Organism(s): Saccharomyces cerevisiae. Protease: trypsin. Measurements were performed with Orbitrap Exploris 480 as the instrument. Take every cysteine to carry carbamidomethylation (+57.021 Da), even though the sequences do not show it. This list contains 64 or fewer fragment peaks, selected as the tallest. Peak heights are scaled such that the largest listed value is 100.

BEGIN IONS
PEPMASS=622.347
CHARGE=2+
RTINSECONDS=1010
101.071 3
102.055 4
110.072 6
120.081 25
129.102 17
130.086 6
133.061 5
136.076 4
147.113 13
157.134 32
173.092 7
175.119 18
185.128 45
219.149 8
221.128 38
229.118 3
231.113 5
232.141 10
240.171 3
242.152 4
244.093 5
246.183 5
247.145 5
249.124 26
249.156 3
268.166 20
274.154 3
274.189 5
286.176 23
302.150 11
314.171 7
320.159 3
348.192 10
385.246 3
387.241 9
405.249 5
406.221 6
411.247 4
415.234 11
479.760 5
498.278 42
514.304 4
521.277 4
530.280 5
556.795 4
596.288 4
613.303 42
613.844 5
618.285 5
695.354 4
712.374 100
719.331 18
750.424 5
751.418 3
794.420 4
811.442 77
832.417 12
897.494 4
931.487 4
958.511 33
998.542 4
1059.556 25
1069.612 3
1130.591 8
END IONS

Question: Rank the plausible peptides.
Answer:
* LATFVVDSHVR - highly likely, 90%

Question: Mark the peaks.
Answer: y6+ (712.37) | y7+ (811.44) | b2+ (185.13) | y5+ (613.30) | y4+ (498.28) | TF-CO internal (221.13) | y8+ (958.51) | a2+ (157.13) | TF internal (249.12) | y9+ (1059.56) | imm(F) (120.08) | b3+ (286.18) | b3-H2O+ (268.17) | y1+ (175.12) | b4-H2O+ (415.23) | ATF-H2O internal (302.15) | TFV internal (348.19) | y10+ (1130.59) | FV-CO internal (219.15) | VVD internal (314.17) | AT internal (173.09) | y7++ (406.22) | imm(H) (110.07) | FV internal (247.15) | y2+ (274.19) | TF-H2O internal (231.11) | y9++ (530.28) | y8++ (479.76) | y10-H2O++ (556.80) | y9-H2O++ (521.28) | y7-NH3+ (794.42) | y6-NH3+ (695.35) | y3+ (411.25) | b5-H2O+ (514.30) | ATF internal (320.16)

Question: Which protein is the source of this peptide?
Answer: DNA replication licensing factor MCM2 (MCM2, P29469), residues 695 to 705.